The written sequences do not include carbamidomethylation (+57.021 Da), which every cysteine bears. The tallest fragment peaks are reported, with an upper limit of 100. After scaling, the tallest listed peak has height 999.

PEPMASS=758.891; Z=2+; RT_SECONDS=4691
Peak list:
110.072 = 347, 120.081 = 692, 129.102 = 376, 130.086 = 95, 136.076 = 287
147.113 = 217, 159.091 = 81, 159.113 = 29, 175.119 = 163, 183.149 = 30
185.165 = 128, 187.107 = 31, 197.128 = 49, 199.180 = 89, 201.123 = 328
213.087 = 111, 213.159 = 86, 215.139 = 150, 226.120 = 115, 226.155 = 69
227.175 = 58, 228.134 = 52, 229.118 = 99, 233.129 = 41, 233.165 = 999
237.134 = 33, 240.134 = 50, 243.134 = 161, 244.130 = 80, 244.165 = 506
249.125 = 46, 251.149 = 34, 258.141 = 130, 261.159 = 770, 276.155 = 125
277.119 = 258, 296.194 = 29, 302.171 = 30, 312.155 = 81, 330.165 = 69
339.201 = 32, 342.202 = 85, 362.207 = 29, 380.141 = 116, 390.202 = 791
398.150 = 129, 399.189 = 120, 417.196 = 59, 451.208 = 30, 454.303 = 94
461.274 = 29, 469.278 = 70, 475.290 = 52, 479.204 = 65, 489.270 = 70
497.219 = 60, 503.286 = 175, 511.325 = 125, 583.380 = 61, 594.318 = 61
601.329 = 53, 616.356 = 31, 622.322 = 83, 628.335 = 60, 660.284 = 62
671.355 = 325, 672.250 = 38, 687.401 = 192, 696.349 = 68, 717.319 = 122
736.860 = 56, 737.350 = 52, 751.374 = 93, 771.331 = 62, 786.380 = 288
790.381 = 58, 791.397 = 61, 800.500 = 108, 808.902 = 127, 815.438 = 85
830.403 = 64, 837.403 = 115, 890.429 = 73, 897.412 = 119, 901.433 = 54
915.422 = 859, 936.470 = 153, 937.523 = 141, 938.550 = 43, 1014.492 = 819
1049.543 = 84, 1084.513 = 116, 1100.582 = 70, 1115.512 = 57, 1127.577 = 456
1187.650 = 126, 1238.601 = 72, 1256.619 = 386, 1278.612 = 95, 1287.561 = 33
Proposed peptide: LFELVEDCGPLPK (firm)
PTMs: only the fixed ones; Monoisotopic mass: 1515.7643 Da; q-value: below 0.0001; Species: Nasonia vitripennis; Stretches of unproven order: L1-F2, P10-L11
Assigned peaks:
- 120.081: imm(F)
- 129.102: y1-18
- 130.086: y1-17
- 147.113: y1
- 185.165: int LV-28
- 201.123: int VE-28
- 213.159: int LV
- 215.139: int EL-28
- 226.155: y2-18
- 229.118: int VE
- 233.165: a2
- 243.134: int EL
- 244.165: y2
- 249.125: int FE-28
- 261.159: b2
- 277.119: int FE
- 342.202: int ELV
- 362.207: a3
- 390.202: b3
- 454.303: y4
- 475.290: a4
- 489.270: int FELV
- 503.286: b4
- 511.325: y5
- 671.355: y6
- 786.380: y7
- 897.412: y8-18
- 915.422: y8
- 1014.492: y9
- 1127.577: y10
- 1238.601: y11-18
- 1256.619: y11

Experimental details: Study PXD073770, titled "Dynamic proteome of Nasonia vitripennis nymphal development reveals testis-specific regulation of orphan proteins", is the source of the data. The sample material stems from Nasonia vitripennis. Proteins were digested with trypsin. What were the spectra measured on? Q Exactive HF.